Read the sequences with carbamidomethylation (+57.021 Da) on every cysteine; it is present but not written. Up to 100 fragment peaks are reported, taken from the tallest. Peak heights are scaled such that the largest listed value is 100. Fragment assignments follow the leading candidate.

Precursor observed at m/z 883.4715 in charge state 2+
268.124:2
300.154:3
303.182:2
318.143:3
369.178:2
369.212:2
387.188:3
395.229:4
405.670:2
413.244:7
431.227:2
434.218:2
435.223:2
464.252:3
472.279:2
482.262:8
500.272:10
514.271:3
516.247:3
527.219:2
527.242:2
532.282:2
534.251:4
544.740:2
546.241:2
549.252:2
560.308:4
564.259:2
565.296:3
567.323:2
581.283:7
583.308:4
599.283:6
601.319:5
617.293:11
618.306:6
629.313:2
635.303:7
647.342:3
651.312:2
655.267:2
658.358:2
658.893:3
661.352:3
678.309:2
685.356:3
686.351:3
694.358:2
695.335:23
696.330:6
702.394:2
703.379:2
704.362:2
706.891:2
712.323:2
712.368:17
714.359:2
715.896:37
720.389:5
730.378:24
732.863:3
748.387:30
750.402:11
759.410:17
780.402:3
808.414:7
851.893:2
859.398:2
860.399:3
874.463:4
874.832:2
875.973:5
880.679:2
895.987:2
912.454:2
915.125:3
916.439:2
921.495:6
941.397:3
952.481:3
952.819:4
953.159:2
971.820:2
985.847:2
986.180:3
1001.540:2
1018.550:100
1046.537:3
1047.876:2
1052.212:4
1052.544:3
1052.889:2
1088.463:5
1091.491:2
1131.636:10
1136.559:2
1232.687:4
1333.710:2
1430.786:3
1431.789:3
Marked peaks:
m/z 300.154: int(PTT)
m/z 303.182: y(2)
m/z 318.143: b(3)-H2O
m/z 387.188: int(TSPT)
m/z 434.218: y(3)
m/z 516.247: b(5)-H2O
m/z 534.251: b(5)
m/z 564.259: y(4)-NH3
m/z 581.283: y(4)
m/z 617.293: b(6)-H2O
m/z 635.303: b(6)
m/z 658.358: y(11)-H2O++
m/z 678.309: y(5)-NH3
m/z 695.335: y(5)
m/z 706.891: y(12)-H2O++
m/z 715.896: y(12)++
m/z 720.389: a(7)
m/z 730.378: b(7)-H2O
m/z 748.387: b(7)
m/z 750.402: y(13)-H2O++
m/z 759.410: y(13)++
m/z 808.414: y(6)
m/z 874.463: p-H2O++
m/z 921.495: y(7)
m/z 1018.550: y(8)
m/z 1131.636: y(9)
m/z 1232.687: y(10)
m/z 1430.786: y(12)
m/z 1431.789: y(12) isotope
Best candidate: FTSPTTLPLINFMQR
How sure: 0.99
Mods: none; Theoretical neutral mass: 1764.9233 Da; Explained intensity: 60%; Precursor neutral mass: 1764.928 Da; Residues the ladder does not order: F1-T2, P4-T5, Q14-R15

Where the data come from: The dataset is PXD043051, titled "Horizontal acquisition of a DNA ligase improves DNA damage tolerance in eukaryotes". Sample organism: Adineta vaga. Experimental condition: material: whole animal soluble protein extract. The proteins were cleaved with trypsin. Run on timsTOF Pro.